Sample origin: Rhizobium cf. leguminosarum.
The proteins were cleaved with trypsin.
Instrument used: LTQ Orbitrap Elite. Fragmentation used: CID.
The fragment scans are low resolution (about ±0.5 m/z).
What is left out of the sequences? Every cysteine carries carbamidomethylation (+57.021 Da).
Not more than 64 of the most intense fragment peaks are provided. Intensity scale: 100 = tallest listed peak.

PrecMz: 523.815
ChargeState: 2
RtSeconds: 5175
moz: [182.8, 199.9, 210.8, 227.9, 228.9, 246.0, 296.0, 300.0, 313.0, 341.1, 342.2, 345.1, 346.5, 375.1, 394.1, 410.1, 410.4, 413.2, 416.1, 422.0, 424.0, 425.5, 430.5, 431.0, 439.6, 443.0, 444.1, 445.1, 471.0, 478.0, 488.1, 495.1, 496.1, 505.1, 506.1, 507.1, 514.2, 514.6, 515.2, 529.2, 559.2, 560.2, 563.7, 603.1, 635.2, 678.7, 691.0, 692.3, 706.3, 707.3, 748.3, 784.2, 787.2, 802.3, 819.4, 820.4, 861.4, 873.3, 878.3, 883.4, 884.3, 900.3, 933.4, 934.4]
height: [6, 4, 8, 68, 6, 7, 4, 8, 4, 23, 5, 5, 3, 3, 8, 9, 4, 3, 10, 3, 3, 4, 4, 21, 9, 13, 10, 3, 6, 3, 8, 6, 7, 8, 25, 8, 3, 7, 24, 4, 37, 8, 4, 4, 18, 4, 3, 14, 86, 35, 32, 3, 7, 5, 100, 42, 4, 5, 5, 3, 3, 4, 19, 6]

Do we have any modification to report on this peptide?
No, none to report.

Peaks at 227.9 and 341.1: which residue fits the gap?
The gap amounts to 113.2; the matching residue is leucine or isoleucine (L/I) at residue mass 113.1.

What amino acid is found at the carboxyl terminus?
K = lysine.

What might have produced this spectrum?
{"INIFDVVVK": 0.99}

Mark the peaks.
819.4 y7, 706.3 y6, 227.9 b2, 820.4 y7 iso1, 559.2 y5, 707.3 y6 iso1, 341.1 b3, 933.4 y8, 444.1 y4, 410.1 y7^2, 488.1 b4, 560.2 y5 iso1, 246.0 y2, 934.4 y8 iso1, 345.1 y3, 313.0 a3, 603.1 b5, 900.3 b8, 445.1 y4 iso1, 784.2 b7-NH3, 883.4 b8-NH3

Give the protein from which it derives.
Transcription-repair-coupling factor (mfd, A0A7M3DUT9, Rhizobium leguminosarum), residues 390 to 398 (shared; other genes: 1).